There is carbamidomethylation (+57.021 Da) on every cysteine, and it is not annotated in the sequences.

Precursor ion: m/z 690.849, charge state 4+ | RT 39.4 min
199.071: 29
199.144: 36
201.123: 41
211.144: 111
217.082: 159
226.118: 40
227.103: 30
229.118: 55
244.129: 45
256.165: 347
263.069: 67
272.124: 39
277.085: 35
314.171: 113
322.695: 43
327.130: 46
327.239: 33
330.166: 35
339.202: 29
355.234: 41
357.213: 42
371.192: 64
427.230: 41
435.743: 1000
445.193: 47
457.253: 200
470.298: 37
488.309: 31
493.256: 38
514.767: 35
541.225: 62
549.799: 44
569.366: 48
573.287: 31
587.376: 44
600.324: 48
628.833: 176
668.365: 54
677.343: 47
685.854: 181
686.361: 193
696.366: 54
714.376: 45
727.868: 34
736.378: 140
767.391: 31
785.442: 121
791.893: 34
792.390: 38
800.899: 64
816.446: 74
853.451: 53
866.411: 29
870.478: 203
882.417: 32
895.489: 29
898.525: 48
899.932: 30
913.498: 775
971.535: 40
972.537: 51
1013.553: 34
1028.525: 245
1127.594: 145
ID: TDLDKLVIDM[+15.9949]ETNGTLDPEEAIRR 0.99
PTMs: oxidation on M10
Explained intensity: 56%
Bonds covered: 16 of 23
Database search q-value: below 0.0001
From protein: DNA-directed RNA polymerase subunit alpha (rpoA, B6EPU9)
Protein positions: 196-219
Organism: Aliivibrio salmonicida
Order not fixed by the main ion series: T1-D2, L6-V7, P18-E19, E20-R24
Fragment matches: 435.743 is y7^2, 870.478 is y7, 686.361 is y12^2 iso1, 685.854 is y12^2, 628.833 is y11^2, 217.082 is b2, 736.378 is y13^2, 785.442 is b7, 314.171 is int EAI, 263.069 is int DM[+15.9949], 800.899 is y14^2, 229.118 is int DL, 696.366 is int PEEAIR, 668.365 is b6-18, 853.451 is y7-17, 600.324 is y10^2, 898.525 is b8, 677.343 is y12-17^2, 445.193 is b4, 244.129 is int DK, 549.799 is y9^2, 322.695 is y5^2, 357.213 is int LDK, 201.123 is int DL-28, 427.230 is y7-17^2, 493.256 is y8^2, 792.390 is y14-17^2, 470.298 is int LDKL, 277.085 is int M[+15.9949]E, 330.166 is b3, 791.893 is y14-18^2, 1013.553 is b9, 727.868 is y13-17^2, 573.287 is b5, 227.103 is int PE, 199.071 is b2-18

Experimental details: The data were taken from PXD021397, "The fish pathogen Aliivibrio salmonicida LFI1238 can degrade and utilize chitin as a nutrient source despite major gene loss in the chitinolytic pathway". Taxon: Aliivibrio salmonicida LFI1238. The sample: strain: LFI1238; medium: minimal medium with 1% beta-chitin as sole carbon source; time: mid-exponential phase. Proteins were cut into peptides with trypsin. Tandem mass spectra were obtained on Q Exactive by means of HCD fragmentation.